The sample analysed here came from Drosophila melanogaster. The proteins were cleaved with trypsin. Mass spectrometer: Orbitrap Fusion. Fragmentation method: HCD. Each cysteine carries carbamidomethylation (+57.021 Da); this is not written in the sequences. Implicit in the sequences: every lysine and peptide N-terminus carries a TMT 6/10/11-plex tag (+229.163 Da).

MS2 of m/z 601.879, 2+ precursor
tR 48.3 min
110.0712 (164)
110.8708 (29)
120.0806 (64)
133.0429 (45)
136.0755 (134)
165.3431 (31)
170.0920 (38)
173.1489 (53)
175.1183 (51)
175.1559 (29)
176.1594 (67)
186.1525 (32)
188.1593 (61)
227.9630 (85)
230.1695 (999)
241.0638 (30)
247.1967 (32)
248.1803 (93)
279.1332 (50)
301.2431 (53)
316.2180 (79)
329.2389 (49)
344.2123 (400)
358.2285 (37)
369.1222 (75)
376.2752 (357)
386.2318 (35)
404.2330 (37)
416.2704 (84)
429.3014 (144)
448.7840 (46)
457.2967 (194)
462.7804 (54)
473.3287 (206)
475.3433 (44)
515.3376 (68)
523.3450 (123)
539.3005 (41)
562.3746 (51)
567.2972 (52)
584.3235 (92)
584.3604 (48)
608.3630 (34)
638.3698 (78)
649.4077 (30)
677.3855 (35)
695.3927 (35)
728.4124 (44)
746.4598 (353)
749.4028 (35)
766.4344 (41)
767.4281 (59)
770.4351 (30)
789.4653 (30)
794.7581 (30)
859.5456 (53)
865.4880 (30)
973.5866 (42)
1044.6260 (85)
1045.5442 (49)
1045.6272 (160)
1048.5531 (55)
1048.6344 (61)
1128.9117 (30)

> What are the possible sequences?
{"NLPSSVK": "99%"}

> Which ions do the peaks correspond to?
230.17: intact tag, 316.22: a1, 344.21: b1, 376.28: y1, 429.30: a2, 457.30: b2, 475.34: y2, 562.37: y3, 649.41: y4, 728.41: b5, 746.46: y5, 859.55: y6